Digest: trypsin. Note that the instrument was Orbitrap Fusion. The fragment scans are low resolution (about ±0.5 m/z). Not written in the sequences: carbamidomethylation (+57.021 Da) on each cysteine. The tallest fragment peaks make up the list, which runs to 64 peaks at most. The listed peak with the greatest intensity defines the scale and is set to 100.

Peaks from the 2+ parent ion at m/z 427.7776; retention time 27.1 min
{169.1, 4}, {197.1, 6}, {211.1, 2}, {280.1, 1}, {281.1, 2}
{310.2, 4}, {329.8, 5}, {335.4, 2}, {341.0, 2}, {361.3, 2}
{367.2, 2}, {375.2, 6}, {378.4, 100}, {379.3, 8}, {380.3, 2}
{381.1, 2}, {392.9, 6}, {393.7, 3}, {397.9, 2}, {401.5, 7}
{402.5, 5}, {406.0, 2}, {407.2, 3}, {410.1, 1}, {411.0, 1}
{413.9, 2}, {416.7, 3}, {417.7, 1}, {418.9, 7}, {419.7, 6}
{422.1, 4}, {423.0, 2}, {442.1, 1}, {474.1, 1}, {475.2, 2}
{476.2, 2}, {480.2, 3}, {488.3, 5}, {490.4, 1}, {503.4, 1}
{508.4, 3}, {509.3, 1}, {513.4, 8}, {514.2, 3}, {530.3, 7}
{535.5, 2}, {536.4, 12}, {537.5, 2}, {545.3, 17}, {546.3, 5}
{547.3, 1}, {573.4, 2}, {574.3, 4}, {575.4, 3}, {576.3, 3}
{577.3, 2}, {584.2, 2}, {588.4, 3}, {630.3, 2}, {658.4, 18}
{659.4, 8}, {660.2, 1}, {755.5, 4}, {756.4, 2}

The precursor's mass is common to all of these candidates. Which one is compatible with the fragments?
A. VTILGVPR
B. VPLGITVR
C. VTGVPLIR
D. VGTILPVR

Chosen: B (VPLGITVR). Ion types: b and y; matched: 2 for A, 11 for B, 3 for C and 2 for D.

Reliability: 99%
Labelled peaks:
378.4 y_7^2
658.4 y_6
545.3 y_5
659.4 y_6 iso1
197.1 b_2
375.2 y_3
488.3 y_4
546.3 y_5 iso1
169.1 a_2
755.5 y_7
310.2 b_3
480.2 b_5
756.4 y_7 iso1